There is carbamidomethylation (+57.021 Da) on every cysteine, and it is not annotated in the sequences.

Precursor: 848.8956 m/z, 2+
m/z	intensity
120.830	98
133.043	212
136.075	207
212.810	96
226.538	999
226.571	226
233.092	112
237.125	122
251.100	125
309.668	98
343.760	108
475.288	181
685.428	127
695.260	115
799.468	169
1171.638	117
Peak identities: imm. C(cam) at 133.043, imm. Y at 136.075, y5 at 475.288, y8 at 799.468, y7 at 685.428, a2 at 251.100, y12 at 1171.638
First choice: YDCSSADVNPIGAISK - 90%
Modified residues: only the fixed ones
Share of listed intensity explained: 37%
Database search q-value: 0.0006
Measured neutral mass: 1695.777 Da
Stretches of unproven order: Y1-S4, S5-V8, P10-I11, G12-K16

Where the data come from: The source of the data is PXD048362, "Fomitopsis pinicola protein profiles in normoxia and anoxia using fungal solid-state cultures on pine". The material is from Fomitopsis pinicola. The enzyme used for digestion was trypsin. Measured on Orbitrap Exploris 480.